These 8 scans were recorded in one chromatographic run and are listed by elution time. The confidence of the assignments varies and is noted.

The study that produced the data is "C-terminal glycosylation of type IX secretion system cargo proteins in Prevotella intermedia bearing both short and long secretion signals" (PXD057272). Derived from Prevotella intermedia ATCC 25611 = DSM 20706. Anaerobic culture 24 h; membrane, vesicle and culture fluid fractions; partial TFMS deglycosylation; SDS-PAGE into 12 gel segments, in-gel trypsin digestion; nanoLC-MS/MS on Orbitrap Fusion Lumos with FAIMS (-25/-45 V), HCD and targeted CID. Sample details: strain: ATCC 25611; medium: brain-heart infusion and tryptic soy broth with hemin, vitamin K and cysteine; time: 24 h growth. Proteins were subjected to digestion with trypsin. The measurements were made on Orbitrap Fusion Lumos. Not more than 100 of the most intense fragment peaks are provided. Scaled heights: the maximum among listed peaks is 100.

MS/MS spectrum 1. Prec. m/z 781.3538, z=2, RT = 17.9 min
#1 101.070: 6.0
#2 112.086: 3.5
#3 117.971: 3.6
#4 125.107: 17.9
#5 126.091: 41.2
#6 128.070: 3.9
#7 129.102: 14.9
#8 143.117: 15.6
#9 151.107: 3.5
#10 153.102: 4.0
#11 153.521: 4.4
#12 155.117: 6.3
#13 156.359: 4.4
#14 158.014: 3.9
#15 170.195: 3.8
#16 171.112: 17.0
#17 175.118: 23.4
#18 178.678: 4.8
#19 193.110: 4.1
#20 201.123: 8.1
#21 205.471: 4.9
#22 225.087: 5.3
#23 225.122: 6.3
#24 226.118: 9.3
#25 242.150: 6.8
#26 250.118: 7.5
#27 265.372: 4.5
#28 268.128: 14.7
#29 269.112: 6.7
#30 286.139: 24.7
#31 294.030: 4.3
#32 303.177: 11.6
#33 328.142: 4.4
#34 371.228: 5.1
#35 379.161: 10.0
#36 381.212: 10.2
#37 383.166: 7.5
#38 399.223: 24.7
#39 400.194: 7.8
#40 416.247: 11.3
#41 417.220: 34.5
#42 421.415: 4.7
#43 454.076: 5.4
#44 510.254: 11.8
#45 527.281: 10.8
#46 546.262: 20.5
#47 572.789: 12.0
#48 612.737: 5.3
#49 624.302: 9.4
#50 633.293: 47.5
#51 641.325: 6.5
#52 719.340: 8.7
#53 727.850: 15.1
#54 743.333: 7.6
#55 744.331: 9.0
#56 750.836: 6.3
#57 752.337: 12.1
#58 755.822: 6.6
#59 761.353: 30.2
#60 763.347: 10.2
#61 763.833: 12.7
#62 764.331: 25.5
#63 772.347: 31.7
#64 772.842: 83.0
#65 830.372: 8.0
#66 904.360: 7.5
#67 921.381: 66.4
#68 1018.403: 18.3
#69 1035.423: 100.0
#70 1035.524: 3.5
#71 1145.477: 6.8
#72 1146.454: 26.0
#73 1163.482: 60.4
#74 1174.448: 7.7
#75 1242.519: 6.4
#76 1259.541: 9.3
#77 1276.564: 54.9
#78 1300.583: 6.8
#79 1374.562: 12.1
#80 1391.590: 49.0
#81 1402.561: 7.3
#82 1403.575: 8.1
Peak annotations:
1035.42  y8
772.84  p-NH3²⁺
921.38  y7
1163.48  y9
1276.56  y10
1391.59  y11
633.29  y5
417.22  y3
772.35  p-H2O²⁺
761.35  y6
1146.45  y9-NH3
286.14  b2
399.22  b3
175.12  y1
546.26  y4
1018.40  y8-NH3
171.11  b1
143.12  a1
268.13  b2-H2O
1374.56  y11-NH3
510.25  b4-NH3
303.18  y2
527.28  b4
381.21  b3-H2O
624.30  b5-NH3
744.33  y6-NH3
400.19  y3-NH3
743.33  y6-H2O
904.36  y7-NH3
242.15  int. LQ
1145.48  b9
269.11  b2-NH3
641.33  b5
101.07  Q immonium
371.23  a3
112.09  R-NH3 immonium
Peptide matches:
  [Acetyl]-KDLQNC[Carbamidomethyl]QSENQR (prob. 90%)
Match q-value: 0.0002; Precursor neutral mass: 1560.693 Da

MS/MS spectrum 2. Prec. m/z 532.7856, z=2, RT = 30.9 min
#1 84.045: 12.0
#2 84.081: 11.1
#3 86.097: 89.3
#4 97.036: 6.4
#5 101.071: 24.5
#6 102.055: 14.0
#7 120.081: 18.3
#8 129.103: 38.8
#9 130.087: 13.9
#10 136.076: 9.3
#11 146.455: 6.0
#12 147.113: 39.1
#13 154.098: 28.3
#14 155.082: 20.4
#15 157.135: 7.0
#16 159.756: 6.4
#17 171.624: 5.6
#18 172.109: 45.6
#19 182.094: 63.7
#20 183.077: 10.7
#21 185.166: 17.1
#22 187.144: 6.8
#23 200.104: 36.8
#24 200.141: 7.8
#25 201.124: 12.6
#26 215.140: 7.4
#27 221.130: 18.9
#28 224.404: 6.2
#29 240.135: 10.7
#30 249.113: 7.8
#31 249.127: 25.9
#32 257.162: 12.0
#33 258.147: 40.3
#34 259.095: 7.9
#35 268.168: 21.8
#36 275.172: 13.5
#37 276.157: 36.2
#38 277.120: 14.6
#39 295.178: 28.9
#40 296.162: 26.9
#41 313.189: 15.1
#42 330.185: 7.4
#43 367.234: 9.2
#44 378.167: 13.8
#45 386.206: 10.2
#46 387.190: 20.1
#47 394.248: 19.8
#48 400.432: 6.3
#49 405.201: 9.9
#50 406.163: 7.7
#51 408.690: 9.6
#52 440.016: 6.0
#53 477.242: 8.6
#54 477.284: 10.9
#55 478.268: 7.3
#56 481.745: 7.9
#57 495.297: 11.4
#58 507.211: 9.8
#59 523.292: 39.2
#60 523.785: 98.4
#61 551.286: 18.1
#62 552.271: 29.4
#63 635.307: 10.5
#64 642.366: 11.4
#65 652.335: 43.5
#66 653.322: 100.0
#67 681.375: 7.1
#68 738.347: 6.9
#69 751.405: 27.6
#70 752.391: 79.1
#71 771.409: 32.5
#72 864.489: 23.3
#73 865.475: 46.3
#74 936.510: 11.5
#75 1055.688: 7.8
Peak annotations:
653.32  y5
523.79  p-H2O²⁺
86.10  L/I immonium
752.39  y6
182.09  b2-H2O
865.48  y7
172.11  a2
258.15  y2-H2O
147.11  y1
129.10  y1-H2O
200.10  b2
276.16  y2
771.41  b7-H2O
552.27  y4
295.18  b3-H2O
296.16  b3-NH3
249.13  int. TF
101.07  a1
387.19  y3-H2O
394.25  b4-H2O
221.13  int. TF-CO
120.08  F immonium
313.19  b3
277.12  int. FE
102.06  E immonium
130.09  y1-NH3
378.17  int. TFE
201.12  int. VT
84.05  E-H2O immonium
936.51  y8
495.30  b5-H2O
642.37  b6-H2O
84.08  K-NH3 immonium
183.08  b2-NH3
635.31  y5-H2O
405.20  y3
507.21  int. TFEQ[Deamidated]
259.10  int. EQ[Deamidated]
406.16  int. FEQ[Deamidated]
Peptide matches:
  QAIVTFEQ[Deamidated]K (prob. 99%)
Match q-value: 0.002; Precursor neutral mass: 1063.557 Da

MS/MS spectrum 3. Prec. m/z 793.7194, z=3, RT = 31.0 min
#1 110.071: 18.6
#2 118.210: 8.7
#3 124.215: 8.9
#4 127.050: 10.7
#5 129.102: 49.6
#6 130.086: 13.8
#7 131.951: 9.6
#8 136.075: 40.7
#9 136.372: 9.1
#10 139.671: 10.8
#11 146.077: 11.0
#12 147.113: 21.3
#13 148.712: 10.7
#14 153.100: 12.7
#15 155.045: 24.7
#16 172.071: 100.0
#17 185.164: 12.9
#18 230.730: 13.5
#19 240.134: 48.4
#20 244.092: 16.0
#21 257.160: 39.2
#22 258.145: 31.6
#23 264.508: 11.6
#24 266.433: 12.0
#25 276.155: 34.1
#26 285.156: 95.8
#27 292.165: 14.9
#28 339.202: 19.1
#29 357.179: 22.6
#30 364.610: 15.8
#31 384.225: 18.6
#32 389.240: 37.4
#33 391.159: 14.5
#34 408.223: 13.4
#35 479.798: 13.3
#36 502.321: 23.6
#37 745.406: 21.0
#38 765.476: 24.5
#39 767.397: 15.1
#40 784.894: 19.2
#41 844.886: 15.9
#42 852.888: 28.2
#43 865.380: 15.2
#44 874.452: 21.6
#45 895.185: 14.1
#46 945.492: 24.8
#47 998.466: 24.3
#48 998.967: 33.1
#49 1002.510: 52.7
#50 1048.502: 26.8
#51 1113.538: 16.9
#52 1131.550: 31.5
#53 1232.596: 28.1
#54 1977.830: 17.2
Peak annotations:
172.07  b2
285.16  b3
1002.51  y9
129.10  y1-H2O
136.08  Y immonium
257.16  a3
389.24  y3
276.16  y2
998.97  y17²⁺+i
258.15  y2-H2O
1131.55  y10
852.89  y15²⁺
1232.60  y11
945.49  y8
155.05  b2-NH3
998.47  y17²⁺
502.32  y4
357.18  int. NEL
874.45  y7
147.11  y1
745.41  y6
110.07  H immonium
384.23  b4
1113.54  y10-H2O
244.09  int. EN
292.17  int. YK
130.09  y1-NH3
Peptide matches:
  GNIVYKHN[Deamidated]GYTEGAENELIEK (prob. 90%)
Precursor neutral mass: 2378.136 Da

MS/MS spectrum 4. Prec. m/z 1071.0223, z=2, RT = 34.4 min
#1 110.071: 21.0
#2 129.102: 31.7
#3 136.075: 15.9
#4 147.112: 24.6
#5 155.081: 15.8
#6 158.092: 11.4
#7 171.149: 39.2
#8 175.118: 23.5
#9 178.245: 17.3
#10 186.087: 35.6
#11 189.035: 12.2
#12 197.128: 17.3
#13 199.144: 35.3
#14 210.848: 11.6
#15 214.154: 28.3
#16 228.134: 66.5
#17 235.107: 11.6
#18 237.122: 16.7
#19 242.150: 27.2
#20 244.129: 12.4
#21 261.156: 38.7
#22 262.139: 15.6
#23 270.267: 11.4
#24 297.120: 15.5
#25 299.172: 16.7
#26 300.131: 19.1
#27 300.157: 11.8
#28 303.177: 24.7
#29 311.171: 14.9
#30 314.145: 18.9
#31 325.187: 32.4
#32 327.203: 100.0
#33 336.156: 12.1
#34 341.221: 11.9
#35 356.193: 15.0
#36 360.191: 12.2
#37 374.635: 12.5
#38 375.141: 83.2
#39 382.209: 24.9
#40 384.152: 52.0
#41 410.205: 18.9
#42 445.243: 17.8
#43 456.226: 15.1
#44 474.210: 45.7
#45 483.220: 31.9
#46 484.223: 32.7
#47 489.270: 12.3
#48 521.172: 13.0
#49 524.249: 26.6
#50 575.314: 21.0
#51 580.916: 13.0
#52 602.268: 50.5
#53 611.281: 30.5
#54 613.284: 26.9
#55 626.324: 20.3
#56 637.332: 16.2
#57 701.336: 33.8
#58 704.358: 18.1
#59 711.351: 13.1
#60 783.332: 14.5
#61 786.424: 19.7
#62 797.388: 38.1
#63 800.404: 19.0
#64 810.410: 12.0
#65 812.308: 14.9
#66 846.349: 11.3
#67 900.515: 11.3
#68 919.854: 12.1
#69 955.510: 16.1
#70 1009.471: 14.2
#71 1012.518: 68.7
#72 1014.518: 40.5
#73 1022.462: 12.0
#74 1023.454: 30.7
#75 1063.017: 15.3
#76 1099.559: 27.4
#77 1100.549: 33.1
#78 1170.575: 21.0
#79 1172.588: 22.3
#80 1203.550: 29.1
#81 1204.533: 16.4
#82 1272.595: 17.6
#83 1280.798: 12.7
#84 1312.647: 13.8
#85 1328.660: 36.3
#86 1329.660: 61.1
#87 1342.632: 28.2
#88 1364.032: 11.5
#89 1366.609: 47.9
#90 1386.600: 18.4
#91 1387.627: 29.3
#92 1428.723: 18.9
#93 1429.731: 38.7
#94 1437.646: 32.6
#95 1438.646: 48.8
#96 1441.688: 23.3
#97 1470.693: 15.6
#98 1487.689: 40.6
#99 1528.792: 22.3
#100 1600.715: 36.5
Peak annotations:
327.20  b3
602.27  y10²⁺
1438.65  y12+i
1366.61  y11
171.15  a2
797.39  y7
1600.72  y13
199.14  b2
1437.65  y12
129.10  y1-H2O
1023.45  y9-NH3
1203.55  y10
147.11  y1
110.07  H immonium
626.32  y5
136.08  Y immonium
262.14  y2
244.13  y2-H2O
489.27  y4
336.16  int. TYA
1022.46  y9-H2O
341.22  int. VQL
Peptide matches:
  VVQLTYAYYQN[Deamidated]GNHNIDK (prob. 98%)
Precursor neutral mass: 2140.030 Da

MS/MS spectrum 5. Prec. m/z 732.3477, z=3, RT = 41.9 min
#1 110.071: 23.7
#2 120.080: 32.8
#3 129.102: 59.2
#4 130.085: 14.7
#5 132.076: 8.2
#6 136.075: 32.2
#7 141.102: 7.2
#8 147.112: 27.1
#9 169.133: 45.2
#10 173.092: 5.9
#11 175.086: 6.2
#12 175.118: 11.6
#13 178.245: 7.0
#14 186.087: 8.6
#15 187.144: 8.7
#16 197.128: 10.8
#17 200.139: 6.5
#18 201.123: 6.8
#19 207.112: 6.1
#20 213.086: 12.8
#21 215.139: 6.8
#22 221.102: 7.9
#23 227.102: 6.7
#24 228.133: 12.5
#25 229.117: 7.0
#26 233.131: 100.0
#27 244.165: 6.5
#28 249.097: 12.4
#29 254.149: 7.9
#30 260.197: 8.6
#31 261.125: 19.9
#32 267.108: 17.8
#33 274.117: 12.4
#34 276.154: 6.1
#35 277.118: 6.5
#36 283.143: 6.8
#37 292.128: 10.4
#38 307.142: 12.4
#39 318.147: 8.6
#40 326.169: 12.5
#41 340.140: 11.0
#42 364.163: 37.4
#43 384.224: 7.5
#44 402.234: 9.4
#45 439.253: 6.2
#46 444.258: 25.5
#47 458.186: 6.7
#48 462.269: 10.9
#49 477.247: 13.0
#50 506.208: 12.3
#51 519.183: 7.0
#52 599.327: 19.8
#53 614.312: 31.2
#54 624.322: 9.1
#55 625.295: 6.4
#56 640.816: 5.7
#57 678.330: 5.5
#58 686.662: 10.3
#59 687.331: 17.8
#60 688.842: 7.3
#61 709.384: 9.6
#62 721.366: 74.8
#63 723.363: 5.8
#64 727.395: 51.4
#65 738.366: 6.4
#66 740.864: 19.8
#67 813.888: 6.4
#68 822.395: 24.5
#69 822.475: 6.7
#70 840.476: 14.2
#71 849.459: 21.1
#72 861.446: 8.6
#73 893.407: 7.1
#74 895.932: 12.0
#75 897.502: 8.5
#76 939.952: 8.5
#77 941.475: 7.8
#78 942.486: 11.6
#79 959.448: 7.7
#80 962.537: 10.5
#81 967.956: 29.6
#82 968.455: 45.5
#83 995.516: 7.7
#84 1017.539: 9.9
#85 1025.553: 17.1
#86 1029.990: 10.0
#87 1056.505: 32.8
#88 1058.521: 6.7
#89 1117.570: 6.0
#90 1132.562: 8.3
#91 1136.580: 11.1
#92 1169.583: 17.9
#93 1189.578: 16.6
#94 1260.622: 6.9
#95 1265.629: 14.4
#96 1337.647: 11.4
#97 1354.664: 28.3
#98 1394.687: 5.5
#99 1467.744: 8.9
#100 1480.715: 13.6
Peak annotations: nothing assigned
Peptide matches: no reliable match
Precursor neutral mass: 2194.021 Da

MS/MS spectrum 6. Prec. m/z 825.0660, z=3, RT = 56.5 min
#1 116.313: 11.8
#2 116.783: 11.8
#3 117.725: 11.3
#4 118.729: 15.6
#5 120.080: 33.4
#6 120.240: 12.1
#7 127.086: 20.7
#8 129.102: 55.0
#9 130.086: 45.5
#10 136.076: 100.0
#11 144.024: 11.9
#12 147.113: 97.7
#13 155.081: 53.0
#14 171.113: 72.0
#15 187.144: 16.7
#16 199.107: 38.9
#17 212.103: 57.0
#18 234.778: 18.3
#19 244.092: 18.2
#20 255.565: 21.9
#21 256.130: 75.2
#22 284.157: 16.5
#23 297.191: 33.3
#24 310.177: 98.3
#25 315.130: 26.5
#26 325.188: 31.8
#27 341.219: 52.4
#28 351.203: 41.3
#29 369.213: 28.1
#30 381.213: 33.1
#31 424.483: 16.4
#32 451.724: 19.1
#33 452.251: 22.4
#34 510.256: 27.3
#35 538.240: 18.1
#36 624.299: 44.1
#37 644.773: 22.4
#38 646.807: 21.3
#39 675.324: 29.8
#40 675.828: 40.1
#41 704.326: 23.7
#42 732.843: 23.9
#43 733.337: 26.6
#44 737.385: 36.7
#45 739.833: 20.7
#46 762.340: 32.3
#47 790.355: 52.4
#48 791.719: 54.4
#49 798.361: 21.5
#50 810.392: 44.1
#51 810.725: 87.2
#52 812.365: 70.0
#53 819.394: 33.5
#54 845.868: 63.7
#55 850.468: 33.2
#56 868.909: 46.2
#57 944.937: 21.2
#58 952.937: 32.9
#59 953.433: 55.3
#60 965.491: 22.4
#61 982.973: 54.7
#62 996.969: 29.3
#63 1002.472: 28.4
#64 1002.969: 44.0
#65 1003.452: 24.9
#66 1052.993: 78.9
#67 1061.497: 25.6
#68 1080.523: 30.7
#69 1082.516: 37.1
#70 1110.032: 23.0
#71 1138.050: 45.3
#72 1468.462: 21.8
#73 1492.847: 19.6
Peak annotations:
136.08  Y immonium
310.18  y2
147.11  y1
1052.99  y18²⁺
256.13  b3
171.11  a2
845.87  y14²⁺
212.10  int. PN
953.43  y16²⁺+i
129.10  y1-H2O
155.08  int. PG
341.22  a4
130.09  y1-NH3
1138.05  y20²⁺
624.30  y5
1002.97  y17²⁺+i
351.20  b4-H2O
199.11  b2
737.39  y6
819.39  p-NH3³⁺
120.08  F immonium
850.47  y7
381.21  y3
952.94  y16²⁺
325.19  int. LPN
1080.52  y9
1002.47  y17²⁺
369.21  b4
510.26  y4
315.13  int. NEA
452.25  b5-H2O
965.49  y8
127.09  int. PG-CO
244.09  int. NE
Peptide matches:
  TPGLTVTLPNFVDDDIINEAYK, carrying a calcium ion in place of two protons (+37.947 Da) at an undetermined site (prob. 90%)
Precursor neutral mass: 2472.176 Da

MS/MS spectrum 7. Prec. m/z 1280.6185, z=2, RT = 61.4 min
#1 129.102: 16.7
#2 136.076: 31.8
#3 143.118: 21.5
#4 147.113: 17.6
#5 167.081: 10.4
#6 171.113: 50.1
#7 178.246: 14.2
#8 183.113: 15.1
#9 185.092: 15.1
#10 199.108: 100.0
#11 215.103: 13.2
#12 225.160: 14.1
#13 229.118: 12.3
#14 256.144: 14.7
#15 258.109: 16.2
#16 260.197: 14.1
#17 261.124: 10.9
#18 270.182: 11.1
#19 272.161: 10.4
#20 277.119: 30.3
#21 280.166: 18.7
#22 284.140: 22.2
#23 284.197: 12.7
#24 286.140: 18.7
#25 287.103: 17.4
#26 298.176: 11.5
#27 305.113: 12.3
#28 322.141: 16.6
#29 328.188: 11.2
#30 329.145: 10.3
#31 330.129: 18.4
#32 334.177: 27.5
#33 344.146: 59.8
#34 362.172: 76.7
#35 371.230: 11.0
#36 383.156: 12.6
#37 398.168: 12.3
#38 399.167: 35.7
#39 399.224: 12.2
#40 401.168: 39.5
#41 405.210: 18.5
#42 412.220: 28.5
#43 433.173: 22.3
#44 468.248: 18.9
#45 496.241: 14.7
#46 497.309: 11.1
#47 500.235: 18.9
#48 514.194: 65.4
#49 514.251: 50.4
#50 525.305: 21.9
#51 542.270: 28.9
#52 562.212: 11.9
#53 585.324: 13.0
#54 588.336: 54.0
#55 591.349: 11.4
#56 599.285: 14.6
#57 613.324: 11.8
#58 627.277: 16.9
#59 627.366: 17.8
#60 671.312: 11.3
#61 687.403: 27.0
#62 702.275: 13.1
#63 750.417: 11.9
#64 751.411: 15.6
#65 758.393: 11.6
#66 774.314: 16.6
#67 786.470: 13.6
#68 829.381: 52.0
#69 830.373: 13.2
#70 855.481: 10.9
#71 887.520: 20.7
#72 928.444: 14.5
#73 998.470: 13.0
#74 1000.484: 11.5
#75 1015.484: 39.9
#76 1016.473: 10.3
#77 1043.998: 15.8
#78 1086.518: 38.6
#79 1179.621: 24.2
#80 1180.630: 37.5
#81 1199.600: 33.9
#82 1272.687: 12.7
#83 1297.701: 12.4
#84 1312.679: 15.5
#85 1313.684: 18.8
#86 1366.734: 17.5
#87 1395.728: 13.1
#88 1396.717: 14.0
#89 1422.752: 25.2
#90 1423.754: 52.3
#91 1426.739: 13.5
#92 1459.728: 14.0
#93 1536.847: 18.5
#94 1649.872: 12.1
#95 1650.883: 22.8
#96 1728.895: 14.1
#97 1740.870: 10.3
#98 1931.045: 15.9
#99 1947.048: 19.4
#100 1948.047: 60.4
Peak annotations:
199.11  b2
362.17  b3
514.19  int. PWDD
344.15  int. DDI
829.38  y8
171.11  a2
1015.48  y10
1086.52  y11
399.17  int. PWD
1199.60  y12
136.08  Y immonium
542.27  y5
334.18  a3
1313.68  y13+i
405.21  y4
147.11  y1
627.28  int. PWDDI
129.10  y1-H2O
774.31  int. PWDDIM[Oxidation]
1312.68  y13
928.44  y9
1459.73  y14
1395.73  y14-CH4SO
758.39  b6
671.31  y6
371.23  int. LASV
272.16  int. LAS
Peptide matches:
  [Acetyl]-VGYLPWDDIM[Oxidation]LLASVSAEHNGSK (prob. 85%)
  anything else (prob. 15%)
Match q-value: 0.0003; Precursor neutral mass: 2559.222 Da

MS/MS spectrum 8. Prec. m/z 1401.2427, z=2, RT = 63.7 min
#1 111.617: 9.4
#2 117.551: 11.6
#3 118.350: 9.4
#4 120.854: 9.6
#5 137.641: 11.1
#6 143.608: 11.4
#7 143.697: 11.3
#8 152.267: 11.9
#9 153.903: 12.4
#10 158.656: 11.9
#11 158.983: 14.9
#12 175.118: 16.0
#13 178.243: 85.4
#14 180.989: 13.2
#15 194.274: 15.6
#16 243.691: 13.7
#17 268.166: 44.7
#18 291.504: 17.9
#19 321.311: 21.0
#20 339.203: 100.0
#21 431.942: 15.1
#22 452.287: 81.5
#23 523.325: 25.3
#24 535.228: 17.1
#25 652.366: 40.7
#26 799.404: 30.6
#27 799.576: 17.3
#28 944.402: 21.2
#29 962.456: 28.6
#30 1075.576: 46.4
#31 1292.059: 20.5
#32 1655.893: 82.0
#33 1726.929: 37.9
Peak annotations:
339.20  b4
1655.89  y15
452.29  b5
1075.58  y9
268.17  b3
652.37  b7
1726.93  b17
799.40  b8
962.46  b9
523.33  b6
175.12  y1
Peptide matches:
  [Delta:H(2)C(2)]-AGIAIAEM[Oxidation]YLAPLALADSVLTENEKR (prob. 40%)
  anything else (prob. 60%)
Precursor neutral mass: 2800.471 Da